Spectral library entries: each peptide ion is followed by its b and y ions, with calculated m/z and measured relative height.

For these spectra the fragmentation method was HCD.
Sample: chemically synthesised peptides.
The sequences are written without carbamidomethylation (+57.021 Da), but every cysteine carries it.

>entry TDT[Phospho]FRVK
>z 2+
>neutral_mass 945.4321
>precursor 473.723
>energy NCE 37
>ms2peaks
147.113 26 [y1]
217.082 32 [b2]
246.181 10 [y2]
275.179 4 [y4^2]
398.096 3 [b3]
402.282 33 [y3]
549.351 100 [y4]
701.265 2 [b5]
845.392 2 [y6]
$$$$

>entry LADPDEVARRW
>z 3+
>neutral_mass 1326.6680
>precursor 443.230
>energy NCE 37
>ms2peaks
185.128 8 [b2]
205.097 6 [y1]
300.155 2 [b3]
344.206 6 [y5^2]
361.198 2 [y2]
408.727 30 [y6^2]
466.241 5 [y7^2]
514.767 100 [y8^2]
572.281 6 [y9^2]
588.336 2 [y4]
607.799 9 [y10^2]
$$$$

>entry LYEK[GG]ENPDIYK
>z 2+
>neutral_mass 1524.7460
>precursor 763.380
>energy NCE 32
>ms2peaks
147.113 33 [y1]
277.155 46 [b2]
310.176 80 [y2]
406.197 8 [b3]
423.260 28 [y3]
538.287 10 [y4]
560.785 18 [y8^2]
625.307 11 [y9^2]
635.340 100 [y5]
648.335 9 [b4]
706.838 27 [y10^2]
749.383 58 [y6]
777.378 11 [b5]
878.425 72 [y7]
891.421 11 [b6]
988.473 2 [b7]
1103.500 18 [b8]
1120.563 51 [y8]
1216.584 9 [b9]
1249.606 50 [y9]
1379.648 1 [b10]
1412.669 7 [y10]
$$$$

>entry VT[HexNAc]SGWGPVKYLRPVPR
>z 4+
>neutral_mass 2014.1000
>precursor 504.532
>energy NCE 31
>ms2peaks
408.924 1 [y10^3]
427.931 4 [y11^3]
450.774 2 [y7^2]
468.293 3 [y4]
489.958 7 [y12^3]
508.965 11 [y13^3]
514.822 3 [y8^2]
537.975 37 [y14^3]
564.356 1 [y9^2]
612.882 24 [y10^2]
641.393 70 [y11^2]
734.433 23 [y12^2]
762.944 28 [y13^2]
806.460 100 [y14^2]
$$$$

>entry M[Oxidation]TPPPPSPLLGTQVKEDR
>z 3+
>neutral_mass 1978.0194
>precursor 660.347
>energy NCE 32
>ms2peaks
175.119 16 [y1]
249.090 22 [b2]
290.146 7 [y2]
323.680 2 [y5^2]
387.709 1 [y6^2]
419.188 4 [y3]
438.233 2 [y7^2]
466.743 5 [y8^2]
523.285 3 [y9^2]
547.283 9 [y4]
628.354 17 [y11^2]
646.352 9 [y5]
671.870 5 [y12^2]
720.396 22 [y13^2]
768.923 100 [y14^2]
774.410 4 [y6]
817.449 54 [y15^2]
865.975 45 [y16^2]
875.458 4 [y7]
932.480 15 [y8]
934.470 2 [b9]
1045.564 7 [y9]
1255.700 5 [y11]
1342.733 2 [y12]
1439.785 7 [y13]
1536.838 6 [y14]
$$$$

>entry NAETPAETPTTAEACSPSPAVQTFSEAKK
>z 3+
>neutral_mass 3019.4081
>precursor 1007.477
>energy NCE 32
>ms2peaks
186.087 100 [b2]
275.208 9 [y2]
315.130 76 [b3]
346.245 14 [y3]
416.178 38 [b4]
475.287 7 [y4]
562.320 12 [y5]
603.330 12 [y11^2]
709.388 16 [y6]
713.310 9 [b7]
810.436 22 [y7]
814.358 8 [b8]
938.494 26 [y8]
1037.563 13 [y9]
1104.036 22 [y21^2]
1154.560 8 [y22^2]
1205.652 36 [y11]
1292.684 14 [y12]
1303.126 24 [y25^2]
1353.650 7 [y26^2]
1389.737 42 [y13]
1476.769 15 [y14]
1636.800 10 [y15]
1707.837 7 [y16]
$$$$

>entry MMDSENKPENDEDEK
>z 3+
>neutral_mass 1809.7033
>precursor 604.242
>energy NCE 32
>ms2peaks
147.113 12 [y1]
263.088 13 [b2]
276.155 25 [y2]
378.115 6 [b3]
391.182 9 [y3]
488.199 7 [y8^2]
520.225 10 [y4]
552.246 3 [y9^2]
609.268 11 [y10^2]
635.252 3 [y5]
673.789 2 [y11^2]
717.305 37 [y12^2]
749.295 10 [y6]
774.818 76 [y13^2]
840.339 57 [y14^2]
975.390 100 [y8]
1103.485 10 [y9]
1217.528 3 [y10]
$$$$

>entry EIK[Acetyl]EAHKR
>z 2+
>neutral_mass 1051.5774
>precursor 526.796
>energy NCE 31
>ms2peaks
175.119 58 [y1]
303.214 16 [y2]
405.733 100 [y6^2]
413.239 14 [b3]
440.273 14 [y3]
462.275 18 [y7^2]
511.310 44 [y4]
640.353 84 [y5]
810.458 66 [y6]
878.473 11 [b7]
$$$$

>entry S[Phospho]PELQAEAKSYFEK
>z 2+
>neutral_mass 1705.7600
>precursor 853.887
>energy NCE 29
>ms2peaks
147.113 20 [y1]
265.058 23 [b2]
276.155 19 [y2]
394.101 49 [b3]
423.224 22 [y3]
507.185 11 [b4]
586.287 12 [y4]
600.798 13 [y10^2]
635.244 9 [b5]
657.340 57 [y11^2]
673.319 25 [y5]
721.862 31 [y12^2]
770.388 100 [y13^2]
801.414 17 [y6]
872.451 32 [y7]
1001.494 25 [y8]
1072.531 71 [y9]
1200.589 49 [y10]
1313.674 54 [y11]
1442.716 7 [y12]
$$$$

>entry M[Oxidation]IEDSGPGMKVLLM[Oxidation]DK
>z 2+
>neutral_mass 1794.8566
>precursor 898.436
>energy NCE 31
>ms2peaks
147.113 35 [y1]
261.127 100 [b2]
262.140 52 [y2]
390.169 78 [b3]
409.175 61 [y3]
505.196 48 [b4]
522.259 57 [y4]
574.314 17 [y10^2]
592.228 22 [b5]
602.825 13 [y11^2]
635.343 57 [y5]
646.341 43 [y12^2]
703.855 35 [y13^2]
734.412 35 [y6]
768.376 43 [y14^2]
824.918 4 [y15^2]
862.507 26 [y7]
934.365 13 [b9]
993.547 9 [y8]
1050.569 9 [y9]
1147.621 57 [y10]
1161.528 17 [b11]
1204.643 48 [y11]
1274.612 22 [b12]
1291.675 35 [y12]
1406.702 30 [y13]
1535.744 22 [y14]
$$$$

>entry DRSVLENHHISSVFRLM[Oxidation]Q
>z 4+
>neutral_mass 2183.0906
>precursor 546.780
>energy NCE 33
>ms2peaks
147.076 99 [y1]
294.112 5 [y2]
359.167 11 [b3]
401.207 5 [b10^3]
407.196 6 [y3]
430.218 25 [b11^3]
458.236 32 [b4]
459.229 19 [b12^3]
476.236 19 [b8^2]
492.253 6 [y8^2]
544.765 100 [b9^2]
563.297 20 [y4]
571.320 18 [b5]
593.308 49 [b15^3]
601.307 40 [b10^2]
609.317 8 [y15^3]
631.003 25 [b16^3]
644.823 21 [b11^2]
680.014 43 [b17^3]
688.339 27 [b12^2]
700.362 15 [b6]
710.365 67 [y5]
809.434 7 [y6]
814.405 16 [b7]
896.466 12 [y7]
951.464 42 [b8]
983.498 6 [y8]
$$$$